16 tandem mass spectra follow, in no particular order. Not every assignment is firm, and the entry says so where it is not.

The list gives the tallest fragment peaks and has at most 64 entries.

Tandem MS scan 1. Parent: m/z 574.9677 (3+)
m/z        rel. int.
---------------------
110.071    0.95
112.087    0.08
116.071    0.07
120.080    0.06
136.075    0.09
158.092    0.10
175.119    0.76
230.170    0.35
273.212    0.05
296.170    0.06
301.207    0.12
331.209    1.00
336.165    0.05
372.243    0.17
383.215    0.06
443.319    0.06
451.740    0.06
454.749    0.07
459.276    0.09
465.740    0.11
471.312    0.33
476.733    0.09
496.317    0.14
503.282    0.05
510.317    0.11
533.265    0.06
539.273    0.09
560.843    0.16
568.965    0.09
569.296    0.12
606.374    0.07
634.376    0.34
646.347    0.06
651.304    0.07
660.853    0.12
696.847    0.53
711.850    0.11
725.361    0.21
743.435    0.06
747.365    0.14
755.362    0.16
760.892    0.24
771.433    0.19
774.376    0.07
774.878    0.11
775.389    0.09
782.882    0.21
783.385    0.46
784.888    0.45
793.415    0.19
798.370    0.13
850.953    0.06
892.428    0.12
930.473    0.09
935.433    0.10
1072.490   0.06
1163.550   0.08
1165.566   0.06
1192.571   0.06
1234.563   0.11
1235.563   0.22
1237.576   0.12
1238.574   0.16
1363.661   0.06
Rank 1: none found

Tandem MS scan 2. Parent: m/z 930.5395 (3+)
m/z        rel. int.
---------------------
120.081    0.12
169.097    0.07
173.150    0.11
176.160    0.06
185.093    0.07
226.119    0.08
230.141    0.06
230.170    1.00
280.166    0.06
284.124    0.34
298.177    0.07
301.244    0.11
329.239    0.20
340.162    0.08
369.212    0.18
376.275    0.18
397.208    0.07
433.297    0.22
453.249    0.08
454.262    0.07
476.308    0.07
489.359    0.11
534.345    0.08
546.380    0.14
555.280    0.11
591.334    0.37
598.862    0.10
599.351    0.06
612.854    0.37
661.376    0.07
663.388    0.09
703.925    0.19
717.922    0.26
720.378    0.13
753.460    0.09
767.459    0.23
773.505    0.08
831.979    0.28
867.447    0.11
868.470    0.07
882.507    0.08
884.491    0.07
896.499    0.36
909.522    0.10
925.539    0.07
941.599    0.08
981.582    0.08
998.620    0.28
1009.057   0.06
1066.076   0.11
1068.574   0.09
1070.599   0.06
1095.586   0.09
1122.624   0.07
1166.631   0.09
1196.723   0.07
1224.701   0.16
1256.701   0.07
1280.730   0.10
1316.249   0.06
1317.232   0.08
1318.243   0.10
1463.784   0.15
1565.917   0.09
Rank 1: not identified

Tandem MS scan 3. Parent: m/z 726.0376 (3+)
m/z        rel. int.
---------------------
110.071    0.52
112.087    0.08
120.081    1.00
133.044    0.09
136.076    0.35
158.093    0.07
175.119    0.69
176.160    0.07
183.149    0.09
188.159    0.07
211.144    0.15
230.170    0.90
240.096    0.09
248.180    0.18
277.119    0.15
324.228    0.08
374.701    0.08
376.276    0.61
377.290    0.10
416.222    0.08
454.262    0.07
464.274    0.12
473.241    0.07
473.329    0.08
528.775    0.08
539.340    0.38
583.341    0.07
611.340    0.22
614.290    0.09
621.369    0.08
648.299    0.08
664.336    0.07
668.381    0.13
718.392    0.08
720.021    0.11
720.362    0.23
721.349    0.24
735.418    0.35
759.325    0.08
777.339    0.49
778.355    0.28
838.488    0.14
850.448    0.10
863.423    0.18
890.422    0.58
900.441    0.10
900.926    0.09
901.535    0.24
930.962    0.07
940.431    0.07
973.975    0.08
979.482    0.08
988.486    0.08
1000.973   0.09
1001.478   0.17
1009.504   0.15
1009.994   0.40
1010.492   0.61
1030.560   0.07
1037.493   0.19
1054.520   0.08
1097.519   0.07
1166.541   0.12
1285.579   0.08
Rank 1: (tmt)-FSFHTNVLEDNIGYLR with a sodium ion in place of a proton (+21.982 Da) (unlocalised)
Match confidence: 90%
Not ruled out: none
Annotated peaks: {"imm. H": 110.071, "imm. R-17": 112.087, "imm. F": 120.081, "imm. Y": 136.076, "y1-17": 158.093, "y1": 175.119, "intact tag": 230.170, "b4^2+": 374.701, "b5-18^2+": 416.222, "b2": 464.274, "b6-18^2+": 473.241, "a3": 583.341, "b3": 611.340, "y5": 621.369, "y11^2+": 664.336, "y6-17": 718.392, "p-17^3+": 720.362, "b10^2+": 721.349, "y6": 735.418, "y7": 850.448, "b13^2+": 863.423, "y15^2+": 900.441, "y8": 1001.478, "y9-17": 1097.519}

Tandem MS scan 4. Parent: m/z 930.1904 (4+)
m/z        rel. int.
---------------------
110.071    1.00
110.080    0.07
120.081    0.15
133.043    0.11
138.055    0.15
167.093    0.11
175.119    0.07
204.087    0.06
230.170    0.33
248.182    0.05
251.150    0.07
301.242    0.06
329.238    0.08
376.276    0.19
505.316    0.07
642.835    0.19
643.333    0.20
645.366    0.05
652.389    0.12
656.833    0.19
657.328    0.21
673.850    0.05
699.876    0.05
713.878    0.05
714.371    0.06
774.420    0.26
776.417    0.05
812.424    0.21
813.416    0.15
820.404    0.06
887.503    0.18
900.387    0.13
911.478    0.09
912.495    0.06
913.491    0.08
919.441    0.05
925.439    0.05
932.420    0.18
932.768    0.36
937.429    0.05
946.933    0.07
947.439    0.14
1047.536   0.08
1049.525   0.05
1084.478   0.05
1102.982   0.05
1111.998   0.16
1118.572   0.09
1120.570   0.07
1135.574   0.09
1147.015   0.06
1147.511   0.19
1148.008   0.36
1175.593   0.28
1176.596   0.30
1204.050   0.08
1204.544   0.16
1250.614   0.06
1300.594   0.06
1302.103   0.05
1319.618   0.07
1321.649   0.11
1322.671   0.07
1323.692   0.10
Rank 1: (tmt)-VQSTELC(cam)AGHLAGGTDSC(cam)QGDSGGPLVC(cam)FEK(tmt) + a sodium ion in place of a proton (+21.982 Da) (site open)
Match confidence: 40%
Not ruled out: none
Annotated peaks: {"imm. H": 110.071, "imm. F": 120.081, "imm. C(cam)": 133.043, "intact tag": 230.170, "a1": 301.242, "b1": 329.238, "y1": 376.276, "y2": 505.316, "b4": 645.366, "y3": 652.389, "b10^2+": 656.833, "b5": 774.420, "y4": 812.424, "b6": 887.503, "y5": 911.478, "b7": 1047.536, "y19-17^2+": 1102.982, "b8": 1118.572, "y20^2+": 1147.015, "b9": 1175.593, "b9 13C": 1176.596, "y23^2+": 1300.594}

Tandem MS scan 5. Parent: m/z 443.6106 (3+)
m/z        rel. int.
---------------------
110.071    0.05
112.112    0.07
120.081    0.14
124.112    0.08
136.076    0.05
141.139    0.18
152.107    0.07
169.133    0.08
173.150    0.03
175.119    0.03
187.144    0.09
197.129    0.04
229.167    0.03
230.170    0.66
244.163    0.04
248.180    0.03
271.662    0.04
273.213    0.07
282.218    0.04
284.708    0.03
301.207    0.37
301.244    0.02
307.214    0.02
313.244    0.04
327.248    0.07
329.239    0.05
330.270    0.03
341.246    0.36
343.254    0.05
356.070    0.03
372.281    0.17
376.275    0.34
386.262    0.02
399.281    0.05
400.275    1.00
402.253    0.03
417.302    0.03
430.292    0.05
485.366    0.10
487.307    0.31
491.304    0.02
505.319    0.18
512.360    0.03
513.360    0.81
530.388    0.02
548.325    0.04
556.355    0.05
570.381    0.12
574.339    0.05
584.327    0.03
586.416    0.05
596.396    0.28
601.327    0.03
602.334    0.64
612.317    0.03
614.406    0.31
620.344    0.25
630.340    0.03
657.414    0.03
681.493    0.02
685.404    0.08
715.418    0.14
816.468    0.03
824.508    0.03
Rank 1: (tmt)-AVLTID(-h2o)EK(tmt)
Match confidence: 90%
Not ruled out: none
Annotated peaks: {"intact tag": 230.170, "a1": 273.213, "b1": 301.207, "a2": 372.281, "y1": 376.275, "b2": 400.275, "a3": 485.366, "y2-18": 487.307, "y2": 505.319, "b3": 513.360, "y3-18": 584.327, "a4": 586.416, "b4-18": 596.396, "y3": 602.334, "b4": 614.406, "y4": 715.418, "y5": 816.468, "b6": 824.508}

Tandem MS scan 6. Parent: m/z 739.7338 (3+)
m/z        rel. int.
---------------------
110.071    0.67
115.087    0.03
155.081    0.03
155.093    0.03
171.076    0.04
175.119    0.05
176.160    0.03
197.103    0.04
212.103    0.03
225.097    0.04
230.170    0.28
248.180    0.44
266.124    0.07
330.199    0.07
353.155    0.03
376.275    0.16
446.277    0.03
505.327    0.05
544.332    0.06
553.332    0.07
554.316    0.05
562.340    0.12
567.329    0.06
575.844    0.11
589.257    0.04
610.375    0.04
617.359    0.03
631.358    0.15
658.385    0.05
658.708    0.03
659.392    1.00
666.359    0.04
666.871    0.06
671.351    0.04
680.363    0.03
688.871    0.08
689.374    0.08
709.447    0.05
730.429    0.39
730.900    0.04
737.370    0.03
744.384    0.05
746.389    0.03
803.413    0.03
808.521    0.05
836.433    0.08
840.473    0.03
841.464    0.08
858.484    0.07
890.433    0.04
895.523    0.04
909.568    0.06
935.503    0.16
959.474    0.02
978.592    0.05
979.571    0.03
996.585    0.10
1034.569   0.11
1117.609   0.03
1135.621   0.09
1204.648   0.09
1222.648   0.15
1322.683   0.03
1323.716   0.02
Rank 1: (tmt)-Q(-nh3)DPPSVVVTSHQAPGEK(tmt)
Match confidence: 70%
Not ruled out: none
Annotated peaks: {"imm. H": 110.071, "int. PG": 155.081, "int. SH-28": 197.103, "int. SH": 225.097, "intact tag": 230.170, "int. HQ": 266.124, "y4^2+": 330.199, "int. SHQ": 353.155, "y1": 376.275, "y3-18": 544.332, "y3": 562.340, "y4": 659.392, "b11-18^2+": 671.351, "b11^2+": 680.363, "y5": 730.429, "b5": 737.370, "b12^2+": 744.384, "b6": 836.433, "y6-18": 840.473, "y6-17": 841.464, "y6": 858.484, "b7": 935.503, "b8": 1034.569, "b9-18": 1117.609, "b9": 1135.621, "b10-18": 1204.648, "b10": 1222.648}

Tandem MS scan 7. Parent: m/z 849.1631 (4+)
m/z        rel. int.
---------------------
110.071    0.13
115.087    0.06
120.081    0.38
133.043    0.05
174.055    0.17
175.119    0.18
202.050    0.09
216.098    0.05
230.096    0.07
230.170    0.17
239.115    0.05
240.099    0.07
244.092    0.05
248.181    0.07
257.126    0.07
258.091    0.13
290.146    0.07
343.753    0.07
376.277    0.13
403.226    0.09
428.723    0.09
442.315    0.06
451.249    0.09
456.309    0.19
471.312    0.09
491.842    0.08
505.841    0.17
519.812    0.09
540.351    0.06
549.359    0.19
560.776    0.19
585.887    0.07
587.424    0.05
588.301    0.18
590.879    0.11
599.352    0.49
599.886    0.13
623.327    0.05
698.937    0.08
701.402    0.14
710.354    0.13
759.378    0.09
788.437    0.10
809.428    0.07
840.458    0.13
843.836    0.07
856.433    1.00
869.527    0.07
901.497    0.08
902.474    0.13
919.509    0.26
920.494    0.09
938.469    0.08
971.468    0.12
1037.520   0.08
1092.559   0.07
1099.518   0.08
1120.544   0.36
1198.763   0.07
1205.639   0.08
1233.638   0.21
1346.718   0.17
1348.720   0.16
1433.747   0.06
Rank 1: (tmt)-LQETSNW(diox)LLSQQQADGSFQDPC(cam)PVLDR
Match confidence: 90%
Not ruled out: none
Annotated peaks: {"imm. F": 120.081, "imm. C(cam)": 133.043, "y1": 175.119, "int. SQ": 216.098, "int. PC(cam)-28": 230.096, "intact tag": 230.170, "int. QD": 244.092, "int. QQ": 257.126, "int. PC(cam)": 258.091, "y2": 290.146, "y3": 403.226, "y7^2+": 428.723, "b2": 471.312, "y5": 599.352, "b4": 701.402, "y6": 759.378, "b5": 788.437, "y7": 856.433, "b6": 902.474, "y8": 971.468, "a7": 1092.559, "y9": 1099.518, "b7": 1120.544, "a8": 1205.639, "b8": 1233.638, "b9": 1346.718, "b10": 1433.747}

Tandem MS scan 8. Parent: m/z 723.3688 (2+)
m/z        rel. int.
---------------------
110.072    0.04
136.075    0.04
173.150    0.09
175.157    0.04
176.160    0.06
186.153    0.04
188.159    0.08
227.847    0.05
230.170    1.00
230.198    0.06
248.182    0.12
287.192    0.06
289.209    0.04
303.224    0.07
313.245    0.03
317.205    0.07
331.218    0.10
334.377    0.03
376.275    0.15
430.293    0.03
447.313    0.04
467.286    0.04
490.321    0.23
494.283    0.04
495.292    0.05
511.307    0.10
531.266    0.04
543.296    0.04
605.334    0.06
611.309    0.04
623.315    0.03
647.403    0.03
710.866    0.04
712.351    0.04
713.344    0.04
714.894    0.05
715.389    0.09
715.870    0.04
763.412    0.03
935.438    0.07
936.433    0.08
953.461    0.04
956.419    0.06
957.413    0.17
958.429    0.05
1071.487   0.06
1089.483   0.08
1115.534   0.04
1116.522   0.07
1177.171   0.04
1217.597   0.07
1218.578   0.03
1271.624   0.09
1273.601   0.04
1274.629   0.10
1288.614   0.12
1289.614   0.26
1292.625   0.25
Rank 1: (tmt)-TYW(diox)EDNK(tmt)
Match confidence: 90%
Not ruled out: none
Annotated peaks: {"imm. Y": 136.075, "intact tag": 230.170, "a1": 303.224, "b1": 331.218, "y1": 376.275, "y2": 490.321, "b2": 494.283, "y3": 605.334, "b3": 712.351, "y5-17": 935.438, "y5-17 13C": 936.433, "b5": 956.419, "y6": 1115.534}

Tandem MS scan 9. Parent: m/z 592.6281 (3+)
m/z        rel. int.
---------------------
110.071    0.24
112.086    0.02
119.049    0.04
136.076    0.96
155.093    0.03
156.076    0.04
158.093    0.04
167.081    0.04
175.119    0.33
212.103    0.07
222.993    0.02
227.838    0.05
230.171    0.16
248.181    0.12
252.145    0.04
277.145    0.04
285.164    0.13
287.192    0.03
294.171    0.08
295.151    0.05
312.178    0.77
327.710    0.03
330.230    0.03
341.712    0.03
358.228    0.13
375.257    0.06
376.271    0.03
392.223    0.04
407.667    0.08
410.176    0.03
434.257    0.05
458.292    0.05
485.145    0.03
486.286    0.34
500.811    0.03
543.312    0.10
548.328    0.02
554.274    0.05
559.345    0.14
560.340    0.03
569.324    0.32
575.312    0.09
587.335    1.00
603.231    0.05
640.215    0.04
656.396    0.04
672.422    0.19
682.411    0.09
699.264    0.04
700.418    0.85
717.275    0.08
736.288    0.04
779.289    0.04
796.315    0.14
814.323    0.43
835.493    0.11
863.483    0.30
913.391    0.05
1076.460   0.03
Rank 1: unknown

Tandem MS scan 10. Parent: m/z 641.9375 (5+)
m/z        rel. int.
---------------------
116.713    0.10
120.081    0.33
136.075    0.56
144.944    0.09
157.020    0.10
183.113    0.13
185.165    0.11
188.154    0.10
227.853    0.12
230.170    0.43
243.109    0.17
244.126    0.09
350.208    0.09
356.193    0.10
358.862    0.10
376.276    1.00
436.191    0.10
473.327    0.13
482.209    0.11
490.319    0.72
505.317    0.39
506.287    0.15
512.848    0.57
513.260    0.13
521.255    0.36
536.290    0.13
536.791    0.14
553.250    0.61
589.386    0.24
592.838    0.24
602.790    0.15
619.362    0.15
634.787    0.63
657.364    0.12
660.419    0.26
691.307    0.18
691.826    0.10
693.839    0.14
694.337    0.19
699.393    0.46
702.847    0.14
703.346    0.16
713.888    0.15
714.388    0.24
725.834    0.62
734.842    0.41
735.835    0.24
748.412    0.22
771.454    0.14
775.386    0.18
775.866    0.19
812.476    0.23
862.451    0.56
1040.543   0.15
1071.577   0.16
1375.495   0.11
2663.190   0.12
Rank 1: (tmt)-RM(ox)PC(cam)AEDYLSVVLNQLC(cam)VLH(cam)EK(tmt)
Match confidence: 30%
Not ruled out: (tmt)-RMP(ox)C(cam)AEDYLSVVLNQLC(cam)VLH(cam)EK(tmt) (10%)
Positional isomers that this scan does not fully resolve.
Annotated peaks under the best match: {"imm. Y": 136.075, "intact tag": 230.170, "int. NQ": 243.109, "y3^2+": 350.208, "int. LNQ": 356.193, "y1": 376.276, "y2": 505.317, "y6^2+": 536.290, "y6^2+ 13C": 536.791, "b7^2+": 553.250, "y7^2+": 592.838, "b8^2+": 634.787, "y3": 699.393, "y9^2+": 713.888, "y9^2+ 13C": 714.388, "b10-18^2+": 725.834, "b10^2+": 734.842, "b11-17^2+": 775.866, "y4": 812.476, "y6": 1071.577}

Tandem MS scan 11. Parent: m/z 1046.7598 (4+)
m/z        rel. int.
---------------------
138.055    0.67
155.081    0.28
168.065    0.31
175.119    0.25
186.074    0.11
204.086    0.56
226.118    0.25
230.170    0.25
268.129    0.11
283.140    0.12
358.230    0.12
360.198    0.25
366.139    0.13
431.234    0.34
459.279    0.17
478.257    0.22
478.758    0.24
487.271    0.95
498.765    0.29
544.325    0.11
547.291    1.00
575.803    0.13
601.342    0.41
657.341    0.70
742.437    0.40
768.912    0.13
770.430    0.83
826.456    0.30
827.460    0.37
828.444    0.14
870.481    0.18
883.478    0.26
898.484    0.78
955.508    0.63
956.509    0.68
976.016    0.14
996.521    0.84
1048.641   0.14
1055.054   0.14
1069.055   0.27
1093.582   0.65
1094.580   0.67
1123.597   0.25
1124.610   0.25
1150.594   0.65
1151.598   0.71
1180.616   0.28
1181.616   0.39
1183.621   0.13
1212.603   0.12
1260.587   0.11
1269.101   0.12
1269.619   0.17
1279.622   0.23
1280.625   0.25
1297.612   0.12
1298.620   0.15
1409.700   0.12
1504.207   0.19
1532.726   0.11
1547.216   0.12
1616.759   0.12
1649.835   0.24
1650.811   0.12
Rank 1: (tmt)-AGEP(ox)GLQGPAGPP(ox)GEK(tmt)GEP(ox)GDDGP(ox)SGAEGPP(ox)GPQGLAGQR
Match confidence: 20%
Not ruled out: (tmt)-AGEP(ox)GLQGPAGP(ox)P(ox)GEK(tmt)GEP(ox)GDDGPSGAEGPP(ox)GPQGLAGQR (20%)
Positional isomers that this scan does not fully resolve.
Annotated peaks under the best match: {"int. GP": 155.081, "y1": 175.119, "int. PQ": 226.118, "intact tag": 230.170, "int. GPP(ox)": 268.129, "int. QGP": 283.140, "b2": 358.230, "y3": 360.198, "y4": 431.234, "a3": 459.279, "b3": 487.271, "y10^2+": 498.765, "y5": 544.325, "y11^2+": 547.291, "y12^2+": 575.803, "y6": 601.342, "b5": 657.341, "b6": 770.430, "y8": 826.456, "y9": 883.478, "b7": 898.484, "b8": 955.508, "b8 13C": 956.509, "y10": 996.521, "y11": 1093.582, "y11 13C": 1094.580, "b10": 1123.597, "y12": 1150.594, "y12 13C": 1151.598, "b11": 1180.616, "b11 13C": 1181.616, "y13": 1279.622, "b23-17^2+": 1280.625}

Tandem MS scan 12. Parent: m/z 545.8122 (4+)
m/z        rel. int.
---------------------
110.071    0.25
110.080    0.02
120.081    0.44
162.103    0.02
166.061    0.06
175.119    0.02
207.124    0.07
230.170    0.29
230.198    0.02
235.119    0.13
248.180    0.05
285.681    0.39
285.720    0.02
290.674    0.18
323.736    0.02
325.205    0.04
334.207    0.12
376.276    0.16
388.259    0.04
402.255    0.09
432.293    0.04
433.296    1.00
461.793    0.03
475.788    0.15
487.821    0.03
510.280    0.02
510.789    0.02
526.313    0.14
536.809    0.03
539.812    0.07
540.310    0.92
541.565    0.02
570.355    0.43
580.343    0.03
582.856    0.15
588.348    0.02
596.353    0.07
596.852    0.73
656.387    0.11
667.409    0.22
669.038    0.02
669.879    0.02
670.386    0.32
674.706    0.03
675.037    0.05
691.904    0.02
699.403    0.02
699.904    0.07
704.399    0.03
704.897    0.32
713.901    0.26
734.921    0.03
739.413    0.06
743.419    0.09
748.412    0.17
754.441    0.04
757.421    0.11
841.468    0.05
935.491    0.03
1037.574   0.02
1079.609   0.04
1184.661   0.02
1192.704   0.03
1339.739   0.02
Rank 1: (tmt)-SK(tmt)EFQ(deam)LFSSPHGK(tmt)
Match confidence: 99%
Not ruled out: none
Annotated peaks: {"imm. H": 110.071, "imm. F": 120.081, "int. PH-28": 207.124, "intact tag": 230.170, "int. PH": 235.119, "y3^2+": 285.681, "y4^2+": 334.207, "y1": 376.276, "b3^2+": 402.255, "y2": 433.296, "b4^2+": 475.788, "b5^2+": 540.310, "y3": 570.355, "b6^2+": 596.852, "y4": 667.409, "b7^2+": 670.386, "b8-18^2+": 704.897, "b8^2+": 713.901, "b9-18^2+": 748.412, "y5": 754.441, "b9^2+": 757.421, "y6": 841.468, "b5": 1079.609, "b6": 1192.704}

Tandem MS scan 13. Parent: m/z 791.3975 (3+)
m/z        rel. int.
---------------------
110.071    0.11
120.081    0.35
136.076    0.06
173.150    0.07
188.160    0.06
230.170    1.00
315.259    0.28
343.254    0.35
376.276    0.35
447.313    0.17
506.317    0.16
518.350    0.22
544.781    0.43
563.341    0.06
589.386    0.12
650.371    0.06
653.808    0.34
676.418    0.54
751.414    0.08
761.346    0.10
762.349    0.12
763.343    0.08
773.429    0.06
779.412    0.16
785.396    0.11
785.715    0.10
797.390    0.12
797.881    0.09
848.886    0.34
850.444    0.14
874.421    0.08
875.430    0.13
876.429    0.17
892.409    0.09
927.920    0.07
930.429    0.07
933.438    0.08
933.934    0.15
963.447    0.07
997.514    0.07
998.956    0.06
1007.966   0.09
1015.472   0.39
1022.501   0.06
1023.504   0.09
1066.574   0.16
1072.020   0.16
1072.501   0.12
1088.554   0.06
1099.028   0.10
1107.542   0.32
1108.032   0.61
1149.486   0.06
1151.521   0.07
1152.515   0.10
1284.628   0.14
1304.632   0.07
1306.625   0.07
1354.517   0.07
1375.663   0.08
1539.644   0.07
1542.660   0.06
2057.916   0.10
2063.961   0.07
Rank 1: (tmt)-LYGSEAFATDFQDSAAAK(tmt) with a sodium ion in place of a proton (+21.982 Da); the site is not settled
Match confidence: 90%
Not ruled out: none
Annotated peaks: {"imm. F": 120.081, "imm. Y": 136.076, "intact tag": 230.170, "a1": 315.259, "b1": 343.254, "y1": 376.276, "y2": 447.313, "b2": 506.317, "y3": 518.350, "y8^2+": 544.781, "b3": 563.341, "y4": 589.386, "b4": 650.371, "y5": 676.418, "a5": 751.414, "b5": 779.412, "p-18^3+": 785.396, "p-17^3+": 785.715, "y13^2+": 797.390, "b6": 850.444, "y16^2+": 933.934, "b7": 997.514, "y17^2+": 1015.472, "y8": 1088.554, "b10": 1284.628, "y10": 1304.632, "y11": 1375.663}

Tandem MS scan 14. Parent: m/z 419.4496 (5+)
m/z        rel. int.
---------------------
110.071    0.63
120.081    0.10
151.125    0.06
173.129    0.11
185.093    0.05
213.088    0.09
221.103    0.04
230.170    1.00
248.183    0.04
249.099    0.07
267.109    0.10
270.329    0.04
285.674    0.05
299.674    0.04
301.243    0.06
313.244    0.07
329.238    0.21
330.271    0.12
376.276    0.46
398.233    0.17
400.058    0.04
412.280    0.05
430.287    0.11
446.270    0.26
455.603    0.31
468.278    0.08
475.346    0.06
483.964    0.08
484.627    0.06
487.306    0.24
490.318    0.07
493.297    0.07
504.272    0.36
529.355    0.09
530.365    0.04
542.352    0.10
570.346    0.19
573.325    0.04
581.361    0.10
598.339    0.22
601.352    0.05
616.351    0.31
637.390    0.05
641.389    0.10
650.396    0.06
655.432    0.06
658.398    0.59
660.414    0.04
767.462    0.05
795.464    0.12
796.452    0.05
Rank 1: (tmt)-VTVEHPDK(tmt)LEE(-h2o)K(tmt)
Match confidence: 80%
Not ruled out: (tmt)-VTVEHPDK(tmt)LE(-h2o)EK(tmt) (10%)
Positional isomers that this scan does not fully resolve.
Annotated peaks under the best match: {"imm. H": 110.071, "int. PD-28": 185.093, "int. PD": 213.088, "intact tag": 230.170, "int. EH-18": 249.099, "int. EH": 267.109, "y3-18^2+": 299.674, "a1": 301.243, "b1": 329.238, "y1": 376.276, "b5^2+": 398.233, "b2-18": 412.280, "b2": 430.287, "b8^3+": 455.603, "y2": 487.306, "b9^3+": 493.297, "b7^2+": 504.272, "b3": 529.355, "int. PDK(tmt)": 570.346, "b11^3+": 573.325, "y3-18": 598.339, "y3": 616.351, "b4": 658.398, "a5": 767.462, "b5": 795.464}

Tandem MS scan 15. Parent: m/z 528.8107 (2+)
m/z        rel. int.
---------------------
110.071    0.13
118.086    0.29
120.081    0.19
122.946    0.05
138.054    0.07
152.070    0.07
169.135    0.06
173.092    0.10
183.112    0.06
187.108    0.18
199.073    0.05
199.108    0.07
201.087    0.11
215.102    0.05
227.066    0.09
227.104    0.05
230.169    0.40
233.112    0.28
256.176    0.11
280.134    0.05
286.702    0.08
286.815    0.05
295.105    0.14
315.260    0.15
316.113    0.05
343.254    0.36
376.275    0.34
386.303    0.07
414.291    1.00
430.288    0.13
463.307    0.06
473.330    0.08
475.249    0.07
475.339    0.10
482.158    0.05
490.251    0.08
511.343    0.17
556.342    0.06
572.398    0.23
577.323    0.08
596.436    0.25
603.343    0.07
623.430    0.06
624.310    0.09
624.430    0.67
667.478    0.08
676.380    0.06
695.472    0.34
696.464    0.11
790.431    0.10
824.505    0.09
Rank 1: (tmt)-LAPLAEDV
Match confidence: 99%
Not ruled out: none
Annotated peaks: {"y1": 118.086, "int. AE-28": 173.092, "int. AE": 201.087, "y2-18": 215.102, "intact tag": 230.169, "y2": 233.112, "a1": 315.260, "int. AED": 316.113, "b1": 343.254, "a2": 386.303, "b2": 414.291, "b3": 511.343, "a4": 596.436, "b4": 624.430, "b5": 695.472, "b6": 824.505}

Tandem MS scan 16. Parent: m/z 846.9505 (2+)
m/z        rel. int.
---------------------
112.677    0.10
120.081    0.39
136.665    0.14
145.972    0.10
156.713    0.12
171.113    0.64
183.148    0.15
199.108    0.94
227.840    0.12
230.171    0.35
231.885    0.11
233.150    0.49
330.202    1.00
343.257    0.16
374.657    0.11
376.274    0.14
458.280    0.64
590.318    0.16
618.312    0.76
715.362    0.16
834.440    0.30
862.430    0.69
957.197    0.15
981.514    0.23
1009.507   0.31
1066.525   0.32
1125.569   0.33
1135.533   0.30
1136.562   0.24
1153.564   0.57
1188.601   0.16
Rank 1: (tmt)-LDC(cam)PFFGSPIPTL
Match confidence: 99%
Not ruled out: none
Annotated peaks: {"imm. F": 120.081, "int. PT-28": 171.113, "int. PT": 199.108, "intact tag": 230.171, "y2": 233.150, "y3": 330.202, "b1": 343.257, "b2": 458.280, "a3": 590.318, "b3": 618.312, "b4": 715.362, "a5": 834.440, "b5": 862.430, "a6": 981.514, "b6": 1009.507, "b7": 1066.525, "a8": 1125.569, "b8-18": 1135.533, "b8": 1153.564}

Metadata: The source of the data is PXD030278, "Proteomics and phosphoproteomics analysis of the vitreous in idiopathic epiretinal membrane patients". Sample: Homo sapiens. Sample details: material: vitreous humor. Enzymatic digestion was performed using trypsin. Mass spectrometer: Orbitrap Exploris 480. Fragmentation method: HCD.